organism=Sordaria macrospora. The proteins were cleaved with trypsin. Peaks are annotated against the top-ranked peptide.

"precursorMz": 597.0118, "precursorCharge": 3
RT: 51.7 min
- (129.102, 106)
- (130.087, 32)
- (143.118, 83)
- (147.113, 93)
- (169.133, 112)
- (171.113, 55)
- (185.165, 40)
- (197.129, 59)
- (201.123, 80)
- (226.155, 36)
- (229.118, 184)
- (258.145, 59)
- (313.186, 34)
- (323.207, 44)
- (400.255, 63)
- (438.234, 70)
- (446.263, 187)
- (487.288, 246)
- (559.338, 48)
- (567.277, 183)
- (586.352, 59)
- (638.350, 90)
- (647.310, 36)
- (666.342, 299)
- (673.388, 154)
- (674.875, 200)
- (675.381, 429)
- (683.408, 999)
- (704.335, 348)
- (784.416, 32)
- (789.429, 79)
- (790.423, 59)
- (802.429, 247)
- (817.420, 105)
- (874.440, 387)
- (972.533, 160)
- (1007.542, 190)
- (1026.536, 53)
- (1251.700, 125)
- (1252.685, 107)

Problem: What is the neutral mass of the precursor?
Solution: 1788.014 Da. Working: subtract the proton mass 1.00728 from the m/z, then multiply by 3.

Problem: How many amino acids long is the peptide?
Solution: The peptide has 17 residues.

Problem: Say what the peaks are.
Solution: y1-H2O (129.102), y1-NH3 (130.087), y1 (147.113), a2 (201.123), b2 (229.118), internal PPK (323.207), y4 (400.255), internal PPKD (438.234), y5 (487.288), internal PPKDE (567.277), y6 (586.352), internal PPKDEV (666.342), y13²⁺ (674.875), y7 (683.408), b9 (1007.542), y10 (1026.536), y12 (1251.700)

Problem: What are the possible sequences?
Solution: LDIVPPKDEVPVSGPVK
Certainty: fairly high
Likely interfering peptide: RPYTEGLGLENIGLEK [z=3] - y4 (446.263), b5 (647.310), y6 (673.388), b6 (704.335), y7 (802.429), b7 (817.420), b8 (874.440), y9 (972.533)